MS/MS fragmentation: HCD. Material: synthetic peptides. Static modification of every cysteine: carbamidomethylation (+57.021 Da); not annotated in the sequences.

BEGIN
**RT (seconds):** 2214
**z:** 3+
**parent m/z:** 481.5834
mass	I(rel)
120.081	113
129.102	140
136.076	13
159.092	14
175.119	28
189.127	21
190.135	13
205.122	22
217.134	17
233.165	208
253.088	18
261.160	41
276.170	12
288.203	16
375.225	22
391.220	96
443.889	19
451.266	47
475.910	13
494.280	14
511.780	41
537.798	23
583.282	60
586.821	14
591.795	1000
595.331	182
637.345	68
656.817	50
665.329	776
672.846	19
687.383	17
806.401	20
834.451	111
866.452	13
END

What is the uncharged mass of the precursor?
1441.728 Da, where the mass equals 3 times (m/z − 1.00728).

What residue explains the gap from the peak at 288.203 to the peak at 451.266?
The spacing of 163.063 matches tyrosine (Y), whose residue mass is 163.063.

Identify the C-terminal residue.
Arginine, written R.

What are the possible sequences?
{"LFCRTQWYLR": "near certain, 99%"}

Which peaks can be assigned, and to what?
591.795 [y8^2], 665.329 [y9^2], 233.165 [a2], 120.081 [F immonium], 637.345 [y4], 583.282 [y8-NH3^2], 656.817 [y9-NH3^2], 451.266 [y3], 261.160 [b2], 511.780 [y7^2], 175.119 [y1], 806.401 [b6], 443.889 [y9^3], 288.203 [y2], 159.092 [W immonium], 866.452 [y6], 475.910 [p-NH3^3], 136.076 [Y immonium]